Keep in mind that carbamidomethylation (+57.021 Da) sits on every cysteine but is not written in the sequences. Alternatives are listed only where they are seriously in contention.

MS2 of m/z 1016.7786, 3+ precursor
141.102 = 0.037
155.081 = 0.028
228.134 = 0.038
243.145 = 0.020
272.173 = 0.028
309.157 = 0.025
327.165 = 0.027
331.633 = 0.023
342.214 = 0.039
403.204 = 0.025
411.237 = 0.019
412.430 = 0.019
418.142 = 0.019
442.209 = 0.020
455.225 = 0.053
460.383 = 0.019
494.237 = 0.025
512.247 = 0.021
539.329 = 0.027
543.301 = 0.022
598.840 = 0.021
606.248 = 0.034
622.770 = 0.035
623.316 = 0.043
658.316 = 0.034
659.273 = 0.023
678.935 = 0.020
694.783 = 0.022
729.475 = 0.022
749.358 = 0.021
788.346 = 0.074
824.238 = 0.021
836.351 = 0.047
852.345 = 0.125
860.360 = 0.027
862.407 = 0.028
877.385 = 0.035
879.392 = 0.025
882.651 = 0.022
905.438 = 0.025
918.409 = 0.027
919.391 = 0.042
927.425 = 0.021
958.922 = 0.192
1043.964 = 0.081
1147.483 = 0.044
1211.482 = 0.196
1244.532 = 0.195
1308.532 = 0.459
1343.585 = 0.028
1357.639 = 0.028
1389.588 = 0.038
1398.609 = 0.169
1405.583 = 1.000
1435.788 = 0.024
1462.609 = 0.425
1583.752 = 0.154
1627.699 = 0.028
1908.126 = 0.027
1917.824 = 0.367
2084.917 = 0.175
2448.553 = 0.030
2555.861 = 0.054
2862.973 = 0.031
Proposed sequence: GAINMGDAFSPAPAGTQGPPPMMGM(ox)NMNNR - 30% or GAINMGDAFSPAPAGTQGPPPMMGMNM(ox)NNR - 30% or GAINMGDAFSPAPAGTQGPPPMM(ox)GMNMNNR - 15% or GAINMGDAFSPAPAGTQGPPPM(ox)MGMNMNNR - 5%
These differ only in where the modification sits.
From protein: Paraspeckle component 1 (Pspc1, Q8R326)
Organism: Mus musculus
Precursor neutral mass: 3047.314 Da
Explained peaks (top candidate): y_12 = 1405.58; y_11 = 1308.53; y_13 = 1462.61; y_10 = 1211.48; y_24-17^2 = 1244.53; y_18^2 = 958.92; y_20 = 2084.92; y_13-64 = 1398.61; y_7 = 852.35; y_7-64 = 788.35; internal PAGTQ = 455.23; y_10-64 = 1147.48; y_8-64 = 919.39; internal IN = 228.13; b_9 = 877.39; y_10^2 = 606.25; internal GP = 155.08; b_15 = 1357.64; internal PAGT = 327.17; b_9-17 = 860.36; y_3 = 403.20; b_7 = 659.27; y_12-17^2 = 694.78; internal PAGTQG = 512.25; internal NMGD = 418.14

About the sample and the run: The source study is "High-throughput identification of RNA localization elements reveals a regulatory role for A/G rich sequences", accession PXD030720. The sample was sourced from Mus musculus. The sample: material: RNA pull-down eluate from differentiated neuronal cell lysate; extract: desthiobiotinylated RNA affinity purification. Proteins were subjected to digestion with trypsin. Spectrometer: Q Exactive HF. Fragments with a clear isotope pattern were recalculated as singly charged ions.